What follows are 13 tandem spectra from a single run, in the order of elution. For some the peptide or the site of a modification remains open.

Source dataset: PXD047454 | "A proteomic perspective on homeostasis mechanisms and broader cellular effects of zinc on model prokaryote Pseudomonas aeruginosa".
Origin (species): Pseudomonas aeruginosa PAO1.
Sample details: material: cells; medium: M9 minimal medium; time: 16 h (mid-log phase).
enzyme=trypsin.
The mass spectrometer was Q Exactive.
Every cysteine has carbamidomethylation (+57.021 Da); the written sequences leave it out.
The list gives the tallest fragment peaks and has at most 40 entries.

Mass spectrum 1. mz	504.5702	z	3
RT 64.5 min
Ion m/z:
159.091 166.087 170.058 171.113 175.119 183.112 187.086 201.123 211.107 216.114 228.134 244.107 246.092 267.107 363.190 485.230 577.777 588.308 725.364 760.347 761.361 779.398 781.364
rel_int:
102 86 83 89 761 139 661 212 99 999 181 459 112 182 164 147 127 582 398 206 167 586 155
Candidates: {"GWNSVNEHGQLDR": "90%"}
Protein: Probable glycosyltransferase WbpH (wbpH, G3XD85)
Location: 239-251
Assigned peaks:
- 159.091: imm W
- 175.119: y1+
- 216.114: a2+
- 244.107: b2+
- 267.107: int EH
- 363.190: y6++
- 577.777: y10++
- 588.308: y5+
- 725.364: y6+

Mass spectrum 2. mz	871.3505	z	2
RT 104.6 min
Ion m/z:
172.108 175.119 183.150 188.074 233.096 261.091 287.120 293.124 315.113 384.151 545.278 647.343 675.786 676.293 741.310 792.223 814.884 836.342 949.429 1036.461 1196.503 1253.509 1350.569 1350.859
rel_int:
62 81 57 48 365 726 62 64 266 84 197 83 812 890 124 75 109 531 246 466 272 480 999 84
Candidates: {"MEMPGCSLCMGNQAR": "99%"}
Protein: Aconitate hydratase B (acnB, Q9I2V5)
Location: 767-781
Assigned peaks:
- 175.119: y1+
- 233.096: a2+
- 261.091: b2+
- 315.113: int PGC
- 545.278: y5+
- 675.786: y12++
- 676.293: y12++ M+1
- 741.310: y13++
- 836.342: y7+
- 949.429: y8+
- 1036.461: y9+
- 1196.503: y10+
- 1253.509: y11+
- 1350.569: y12+

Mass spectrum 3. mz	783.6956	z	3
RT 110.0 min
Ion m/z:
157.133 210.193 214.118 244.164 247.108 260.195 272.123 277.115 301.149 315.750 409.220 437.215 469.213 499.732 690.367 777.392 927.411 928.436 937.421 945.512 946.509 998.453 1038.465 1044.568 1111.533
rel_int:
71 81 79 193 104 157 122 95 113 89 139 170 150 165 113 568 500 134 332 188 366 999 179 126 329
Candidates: {"ADIHPTYEAIEATCSCGNVIK": "90%"}
Protein: Large ribosomal subunit protein bL31 (rpmE, Q9HUD0)
Location: 3-23
Assigned peaks:
- 214.118: int NV
- 260.195: y2+
- 409.220: a4+
- 437.215: b4+
- 469.213: y8++
- 499.732: b9++
- 690.367: y6+
- 777.392: y7+
- 927.411: b8+
- 937.421: y8+
- 998.453: b9+
- 1038.465: y9+
- 1111.533: b10+

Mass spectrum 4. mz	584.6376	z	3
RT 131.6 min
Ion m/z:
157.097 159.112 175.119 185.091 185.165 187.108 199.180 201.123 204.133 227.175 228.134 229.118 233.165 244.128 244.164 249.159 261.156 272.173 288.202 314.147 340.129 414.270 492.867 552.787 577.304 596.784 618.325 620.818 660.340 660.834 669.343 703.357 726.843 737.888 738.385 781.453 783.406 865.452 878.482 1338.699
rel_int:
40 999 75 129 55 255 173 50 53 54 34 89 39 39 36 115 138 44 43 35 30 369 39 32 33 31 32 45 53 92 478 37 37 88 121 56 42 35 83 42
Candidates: {"SVLDPSFQKDFNLNK": "90%"}
Protein: Probable sugar-binding periplasmic protein (PA3190, Q9HZ48)
Location: 323-337
Assigned peaks:
- 157.097: int PS-CO
- 159.112: a2+
- 185.091: int PS
- 187.108: b2+
- 201.123: int LD-CO
- 228.134: int NL
- 229.118: int LD
- 244.128: y2-NH3+
- 261.156: y2+
- 577.304: y9++
- 618.325: y5-NH3+
- 620.818: y10++
- 660.340: y11-H2O++
- 660.834: y11-NH3++
- 669.343: y11++
- 783.406: y13++
- 878.482: y7+

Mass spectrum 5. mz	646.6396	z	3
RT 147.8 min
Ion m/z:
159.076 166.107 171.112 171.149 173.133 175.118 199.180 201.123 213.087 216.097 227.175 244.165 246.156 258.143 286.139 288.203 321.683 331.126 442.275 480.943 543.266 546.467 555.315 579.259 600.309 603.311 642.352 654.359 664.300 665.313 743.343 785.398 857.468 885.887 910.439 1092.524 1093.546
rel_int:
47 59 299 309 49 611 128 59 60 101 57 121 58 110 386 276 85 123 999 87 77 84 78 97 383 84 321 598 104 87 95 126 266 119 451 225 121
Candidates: {"LGFDAYGVSQDMPDPVAR": "90%"}
Protein: serine O-acetyltransferase (cysE, Q9HXI6)
Location: 186-203
Assigned peaks:
- 171.112: b2+
- 175.118: y1+
- 213.087: int PD
- 216.097: int SQ
- 246.156: y2+
- 331.126: int SQD
- 442.275: y4+
- 654.359: y6+
- 785.398: y7+
- 910.439: b9+

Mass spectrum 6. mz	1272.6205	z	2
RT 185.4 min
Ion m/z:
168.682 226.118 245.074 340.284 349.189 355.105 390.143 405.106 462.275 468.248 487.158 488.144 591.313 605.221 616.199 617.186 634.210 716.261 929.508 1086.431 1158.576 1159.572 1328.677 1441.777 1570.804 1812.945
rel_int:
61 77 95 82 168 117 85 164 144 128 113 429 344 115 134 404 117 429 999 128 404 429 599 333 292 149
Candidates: {"QTCDEVLQELGINDPQLELAMK": "90%"}
Protein: Citrate synthase (gltA, P14165)
Location: 321-342
Assigned peaks:
- 226.118: int PQ
- 245.074: int DE
- 349.189: y3+
- 390.143: b3+
- 405.106: int CDE
- 462.275: y4+
- 487.158: b4-H2O+
- 488.144: b4-NH3+
- 591.313: y5+
- 616.199: b5-H2O+
- 617.186: b5-NH3+
- 634.210: b5+
- 929.508: y8+
- 1086.431: b9-NH3+
- 1158.576: y10+
- 1159.572: y10+ M+1
- 1328.677: y12+
- 1441.777: y13+
- 1570.804: y14+

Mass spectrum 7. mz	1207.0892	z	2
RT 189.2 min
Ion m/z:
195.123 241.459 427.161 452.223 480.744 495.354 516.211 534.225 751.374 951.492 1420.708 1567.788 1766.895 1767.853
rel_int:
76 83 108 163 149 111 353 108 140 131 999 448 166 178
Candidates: {"EVM(ox)SAIAQFPGTVDSILADYNR": "90%"}
Protein: RNA polymerase sigma factor RpoD (rpoD, P26480)
Location: 131-152
Assigned peaks:
- 452.223: y3+
- 516.211: b5-H2O+
- 534.225: b5+
- 751.374: y6+
- 951.492: y8+
- 1420.708: y13+
- 1567.788: y14+
- 1766.895: y16+

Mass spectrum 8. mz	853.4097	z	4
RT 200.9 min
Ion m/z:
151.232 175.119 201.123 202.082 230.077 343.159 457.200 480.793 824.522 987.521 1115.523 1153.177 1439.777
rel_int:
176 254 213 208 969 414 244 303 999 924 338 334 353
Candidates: {"NDLNYAENFLHM(ox)MFNTPCETKPISPVLAK": "30%", "NDLNYAENFLHMM(ox)FNTPCETKPISPVLAK": "30%"}
Assigned peaks under the best match:
- 201.123: y2-NH3+
- 202.082: a2+
- 230.077: b2+
- 343.159: b3+
- 457.200: b4+
- 824.522: y8+
- 1439.777: y13+

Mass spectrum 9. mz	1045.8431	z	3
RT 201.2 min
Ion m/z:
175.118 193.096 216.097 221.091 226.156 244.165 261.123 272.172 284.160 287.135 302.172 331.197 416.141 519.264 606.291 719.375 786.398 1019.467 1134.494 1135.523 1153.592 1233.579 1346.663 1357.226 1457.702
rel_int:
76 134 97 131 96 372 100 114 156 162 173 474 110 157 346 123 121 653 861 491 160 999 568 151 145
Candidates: {"STLMNCIAGLESITGGAILVDGQDISGMSPK": "90%"}
Protein: Probable ATP-binding component of ABC transporter (PA3187, Q9HZ51)
Location: 45-75
Assigned peaks:
- 216.097: int TGG
- 226.156: y2-H2O+
- 244.165: y2+
- 284.160: b3-H2O+
- 287.135: int TGGA
- 302.172: b3+
- 331.197: y3+
- 416.141: int DGQD
- 519.264: y5+
- 606.291: y6+
- 719.375: y7+
- 1233.579: y12+
- 1346.663: y13+

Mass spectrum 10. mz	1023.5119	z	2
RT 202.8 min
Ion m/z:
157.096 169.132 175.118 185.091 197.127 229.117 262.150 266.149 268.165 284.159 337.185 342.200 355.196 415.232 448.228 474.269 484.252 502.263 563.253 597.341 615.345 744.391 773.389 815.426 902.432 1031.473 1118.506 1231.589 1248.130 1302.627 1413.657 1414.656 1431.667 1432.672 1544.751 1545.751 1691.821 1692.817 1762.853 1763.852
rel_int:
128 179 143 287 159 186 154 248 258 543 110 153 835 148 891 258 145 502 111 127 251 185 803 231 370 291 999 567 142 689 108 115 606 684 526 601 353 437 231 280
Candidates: {"SPVAFLEALSEEPLDWSR": "99%"}
Protein: 6-phosphogluconolactonase (pgl, Q9X2N2)
Location: 54-71
Assigned peaks:
- 157.096: a2+
- 169.132: int PV-CO
- 175.118: y1+
- 185.091: b2+
- 197.127: int PV
- 229.117: int LD
- 262.150: y2+
- 266.149: b3-H2O+
- 268.165: int PVA
- 284.159: b3+
- 337.185: b4-H2O+
- 355.196: b4+
- 415.232: int PVAF
- 448.228: y3+
- 474.269: a5+
- 484.252: b5-H2O+
- 502.263: b5+
- 563.253: y4+
- 597.341: b6-H2O+
- 615.345: b6+
- 744.391: b7+
- 773.389: y6+
- 815.426: b8+
- 902.432: y7+
- 1031.473: y8+
- 1118.506: y9+
- 1231.589: y10+
- 1302.627: y11+
- 1413.657: y12-H2O+
- 1414.656: y12-H2O+ M+1
- 1431.667: y12+
- 1432.672: y12+ M+1
- 1544.751: y13+
- 1545.751: y13+ M+1
- 1691.821: y14+
- 1692.817: y14+ M+1
- 1762.853: y15+
- 1763.852: y15+ M+1

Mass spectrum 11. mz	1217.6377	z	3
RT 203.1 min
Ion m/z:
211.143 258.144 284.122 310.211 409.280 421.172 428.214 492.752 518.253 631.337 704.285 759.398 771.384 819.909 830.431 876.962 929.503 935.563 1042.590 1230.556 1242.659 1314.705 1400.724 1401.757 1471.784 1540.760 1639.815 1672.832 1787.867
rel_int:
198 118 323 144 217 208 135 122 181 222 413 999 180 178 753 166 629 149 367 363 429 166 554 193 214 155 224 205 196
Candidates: {"FSADPADPSDKVPLVVLINGGSASAAEIVAGALQDQK": "90%"}
Protein: Probable carboxyl-terminal protease (PA5134, Q9HU50)
Location: 279-315
Assigned peaks:
- 211.143: int PL
- 258.144: y2-NH3+
- 284.122: int ADP
- 310.211: int VPL
- 409.280: int VPLV
- 421.172: b4+
- 428.214: int PSDK
- 518.253: y4+
- 631.337: y5+
- 704.285: b7+
- 759.398: y7+
- 771.384: y16-NH3++
- 819.909: b16++
- 830.431: y8+
- 929.503: y9+
- 1042.590: y10+
- 1230.556: b12+
- 1242.659: y12+
- 1400.724: y14+
- 1471.784: y15+
- 1540.760: y16-H2O+
- 1672.832: y18+

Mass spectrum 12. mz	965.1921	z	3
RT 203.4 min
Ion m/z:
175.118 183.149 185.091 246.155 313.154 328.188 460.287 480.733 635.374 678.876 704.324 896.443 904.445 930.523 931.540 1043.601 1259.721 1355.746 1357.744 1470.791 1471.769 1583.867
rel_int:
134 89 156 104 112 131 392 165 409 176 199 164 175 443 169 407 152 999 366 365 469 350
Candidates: {"AVGDTM(ox)IISPPLVIDPSQIDELITLAR": "90%"}
Protein: Putrescine--pyruvate aminotransferase (spuC, Q9I6J2)
Location: 418-444
Assigned peaks:
- 175.118: y1+
- 185.091: int SP
- 246.155: y2+
- 328.188: int VID
- 460.287: y4+
- 635.374: int PPLVID
- 704.324: b7+
- 904.445: b9+
- 930.523: y8+
- 1043.601: y9+
- 1355.746: y12+
- 1470.791: y13+
- 1583.867: y14+

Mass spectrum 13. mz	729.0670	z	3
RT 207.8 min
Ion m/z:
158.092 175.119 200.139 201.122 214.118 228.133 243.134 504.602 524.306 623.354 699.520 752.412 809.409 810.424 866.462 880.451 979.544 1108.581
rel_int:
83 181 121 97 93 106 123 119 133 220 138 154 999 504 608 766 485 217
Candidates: {"VPAELLENLVNLAGETSIFR": "90%"}
Protein: Chemotaxis protein CheA (chpA, Q9I696)
Location: 1856-1875
Assigned peaks:
- 158.092: y1-NH3+
- 175.119: y1+
- 200.139: int NL-CO
- 201.122: int SI
- 214.118: int VN
- 228.133: int NL
- 243.134: int EL
- 524.306: int PAELL
- 623.354: y5+
- 752.412: b7+
- 809.409: y7+
- 866.462: b8+
- 880.451: y8+
- 979.544: b9+